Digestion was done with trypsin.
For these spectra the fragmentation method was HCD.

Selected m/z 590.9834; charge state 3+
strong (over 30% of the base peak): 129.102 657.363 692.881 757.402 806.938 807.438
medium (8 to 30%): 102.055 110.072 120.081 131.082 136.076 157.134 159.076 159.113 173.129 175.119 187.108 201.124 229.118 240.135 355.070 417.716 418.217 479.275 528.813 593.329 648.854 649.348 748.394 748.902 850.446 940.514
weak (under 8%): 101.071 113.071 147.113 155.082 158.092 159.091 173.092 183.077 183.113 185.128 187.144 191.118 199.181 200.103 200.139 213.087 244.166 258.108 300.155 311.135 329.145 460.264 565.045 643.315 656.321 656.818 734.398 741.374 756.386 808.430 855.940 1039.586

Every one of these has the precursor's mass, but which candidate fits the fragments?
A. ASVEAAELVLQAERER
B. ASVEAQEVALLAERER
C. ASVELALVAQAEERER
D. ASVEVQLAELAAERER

B
The number of matched b and y ions is 9 for A, 12 for B, 8 for C and 8 for D.

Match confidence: 0.99
Matched peaks:
101.071 → immonium Q
102.055 → immonium E
131.082 → a2
157.134 → AL-CO internal
158.092 → y1-NH3
159.076 → b2
159.113 → SV-CO internal
175.119 → y1
185.128 → AL internal
187.108 → SV internal
200.103 → AQ internal
201.124 → VE-CO internal
229.118 → VE internal
240.135 → b3-H2O
258.108 → QE internal
300.155 → VEA internal
311.135 → EAQ-H2O internal
329.145 → EAQ internal
460.264 → y3
479.275 → y8^2
528.813 → y9^2
593.329 → y10^2
643.315 → y5-NH3
648.854 → y11-NH3^2
657.363 → y11^2
692.881 → y12^2
734.398 → b14^2
748.394 → y13-H2O^2
748.902 → y13-H2O^2+i
757.402 → y13^2
806.938 → y14^2
807.438 → y14^2+i
850.446 → y15^2
940.514 → y8-NH3
1039.586 → y9-NH3